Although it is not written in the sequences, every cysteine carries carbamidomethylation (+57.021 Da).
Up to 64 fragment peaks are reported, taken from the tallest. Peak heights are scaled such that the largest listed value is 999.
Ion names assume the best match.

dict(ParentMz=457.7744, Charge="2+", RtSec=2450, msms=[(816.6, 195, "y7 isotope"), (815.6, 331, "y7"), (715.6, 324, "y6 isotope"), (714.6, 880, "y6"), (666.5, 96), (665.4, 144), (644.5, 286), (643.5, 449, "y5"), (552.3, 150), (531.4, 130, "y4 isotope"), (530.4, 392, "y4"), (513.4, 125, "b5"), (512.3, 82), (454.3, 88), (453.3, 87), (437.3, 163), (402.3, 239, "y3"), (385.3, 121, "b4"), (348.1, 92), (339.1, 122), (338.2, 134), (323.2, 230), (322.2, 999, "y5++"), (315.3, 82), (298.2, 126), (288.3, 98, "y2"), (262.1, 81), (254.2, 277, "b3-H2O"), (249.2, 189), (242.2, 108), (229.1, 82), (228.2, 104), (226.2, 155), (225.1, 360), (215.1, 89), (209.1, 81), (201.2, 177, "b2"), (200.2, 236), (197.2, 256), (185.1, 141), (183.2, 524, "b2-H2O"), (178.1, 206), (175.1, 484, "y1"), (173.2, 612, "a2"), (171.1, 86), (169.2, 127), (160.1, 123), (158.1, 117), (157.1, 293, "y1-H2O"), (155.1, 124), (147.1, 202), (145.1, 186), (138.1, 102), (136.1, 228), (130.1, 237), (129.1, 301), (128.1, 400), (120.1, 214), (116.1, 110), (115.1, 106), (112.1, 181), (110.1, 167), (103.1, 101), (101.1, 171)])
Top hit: VTALQNLR
Confidence in the match: very high
Next best: none found
Formula: C39H71N13O12
Share of listed intensity explained: 48%
Backbone bonds with an ion: 7 of 7
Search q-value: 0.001
Precursor neutral mass: 913.534 Da
Cleavage: one end was not made by the enzyme

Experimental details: The protease used was trypsin. Tandem mass spectra were obtained by HCD. MS2 resolution: low (0.5 m/z tolerance).